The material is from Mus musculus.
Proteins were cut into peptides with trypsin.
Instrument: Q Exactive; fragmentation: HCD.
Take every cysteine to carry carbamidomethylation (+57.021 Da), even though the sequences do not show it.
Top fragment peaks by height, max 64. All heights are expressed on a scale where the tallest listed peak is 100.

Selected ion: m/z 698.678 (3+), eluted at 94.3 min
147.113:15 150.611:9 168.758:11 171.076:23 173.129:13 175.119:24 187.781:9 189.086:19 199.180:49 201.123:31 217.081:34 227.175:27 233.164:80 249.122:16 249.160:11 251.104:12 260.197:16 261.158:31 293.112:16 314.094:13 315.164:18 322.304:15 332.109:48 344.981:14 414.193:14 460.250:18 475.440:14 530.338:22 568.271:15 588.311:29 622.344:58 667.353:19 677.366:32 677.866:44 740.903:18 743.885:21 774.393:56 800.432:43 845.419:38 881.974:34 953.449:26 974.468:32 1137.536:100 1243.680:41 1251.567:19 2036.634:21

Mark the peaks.
y1 +K at 147.113 | y2 +I at 260.197 | y4 +NR at 530.338 | y10 at 1243.680 | y10²⁺ at 622.344 | y12²⁺ +DQ at 743.885 | y13²⁺ +L at 800.432 | y14³⁺ +Y at 588.311 | b2 +TD at 217.081 | b3 +D at 332.109 | b16²⁺ at 974.468 | y11-H2O²⁺ at 677.366 | y11-NH3²⁺ at 677.866 | b3-H2O at 314.094 | a2 at 189.086

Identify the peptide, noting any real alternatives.
TDDYLDQPCLETINRIK
ID confidence: very high